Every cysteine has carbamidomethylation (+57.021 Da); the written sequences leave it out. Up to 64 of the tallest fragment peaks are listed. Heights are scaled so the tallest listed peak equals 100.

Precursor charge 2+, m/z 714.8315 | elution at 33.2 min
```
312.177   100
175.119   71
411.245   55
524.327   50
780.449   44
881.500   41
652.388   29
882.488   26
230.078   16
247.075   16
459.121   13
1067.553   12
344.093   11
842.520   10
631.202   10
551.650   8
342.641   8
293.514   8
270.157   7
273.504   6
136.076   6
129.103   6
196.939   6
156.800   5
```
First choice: MN(deam)DDATQQLVHR, 0.99
Bond coverage: 9 of 11; Protein: Copine-4 (CPNE4, Q96A23); Location: 184-195; Taxon: Homo sapiens; Precursor neutral mass: 1427.648 Da; Residues whose order the peaks leave open: M1-N2, D4-A5
Ions assigned:
```
312.177   100 = y2
175.119   71 = y1
411.245   55 = y3
524.327   50 = y4
780.449   44 = y6
881.500   41 = y7
652.388   29 = y5
882.488   26 = unknown
230.078   16 = unknown
247.075   16 = b2
459.121   13 = b4-H2O
1067.553   12 = y9
344.093   11 = b3-H2O
842.520   10 = unknown
631.202   10 = b6-H2O
551.650   8 = unknown
342.641   8 = unknown
293.514   8 = unknown
270.157   7 = unknown
273.504   6 = unknown
136.076   6 = unknown
129.103   6 = unknown
196.939   6 = unknown
156.800   5 = unknown
```

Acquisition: The sample is from Homo sapiens. The digesting enzyme was trypsin. Peptides were fragmented with HCD.